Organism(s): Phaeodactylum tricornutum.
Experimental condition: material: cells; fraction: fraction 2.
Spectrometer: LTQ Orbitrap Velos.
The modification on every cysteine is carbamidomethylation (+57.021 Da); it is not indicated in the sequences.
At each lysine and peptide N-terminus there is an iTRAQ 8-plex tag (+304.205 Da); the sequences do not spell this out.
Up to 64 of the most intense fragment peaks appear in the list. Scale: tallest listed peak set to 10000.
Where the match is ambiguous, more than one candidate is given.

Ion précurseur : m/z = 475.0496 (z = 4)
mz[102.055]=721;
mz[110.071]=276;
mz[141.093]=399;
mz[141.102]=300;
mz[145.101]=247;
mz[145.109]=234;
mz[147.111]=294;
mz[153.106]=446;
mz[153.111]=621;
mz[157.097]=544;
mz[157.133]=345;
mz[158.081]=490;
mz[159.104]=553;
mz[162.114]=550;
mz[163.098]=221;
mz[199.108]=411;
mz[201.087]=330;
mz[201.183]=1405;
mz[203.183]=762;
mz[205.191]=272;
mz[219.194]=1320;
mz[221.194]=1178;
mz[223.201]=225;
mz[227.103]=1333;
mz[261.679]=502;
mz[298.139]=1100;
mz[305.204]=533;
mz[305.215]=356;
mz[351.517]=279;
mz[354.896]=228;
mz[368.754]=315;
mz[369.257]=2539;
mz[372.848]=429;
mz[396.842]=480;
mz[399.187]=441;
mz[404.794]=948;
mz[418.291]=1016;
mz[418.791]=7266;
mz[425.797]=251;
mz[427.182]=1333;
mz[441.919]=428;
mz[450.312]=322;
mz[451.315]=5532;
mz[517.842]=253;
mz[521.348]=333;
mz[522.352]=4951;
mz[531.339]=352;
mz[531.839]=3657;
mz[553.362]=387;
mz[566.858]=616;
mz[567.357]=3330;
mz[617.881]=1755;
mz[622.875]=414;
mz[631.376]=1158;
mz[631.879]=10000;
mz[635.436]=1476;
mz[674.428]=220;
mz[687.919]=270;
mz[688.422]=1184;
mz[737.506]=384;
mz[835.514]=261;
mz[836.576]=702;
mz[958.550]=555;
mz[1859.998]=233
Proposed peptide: KVPEAELAK
Assignment confidence: 99%
Alternatives: none
Calculated mass: 1896.1812 Da | Error: -6.3 ppm | Precursor neutral mass: 1896.169 Da
Ions assigned: 102.055 (E immonium), 199.108 (int(PE-CO)), 201.087 (int(EA)), 227.103 (int(PE)), 261.679 (y2++), 298.139 (int(PEA)), 305.215 (cleaved tag), 369.257 (b1++), 418.791 (b2++), 427.182 (int(PEAE)), 451.315 (y1+), 522.352 (y2+), 531.839 (b4++), 567.357 (b5++), 622.875 (b6-H2O++), 631.879 (b6++), 635.436 (y3+), 688.422 (b7++), 737.506 (b1+), 835.514 (y5+), 836.576 (b2+)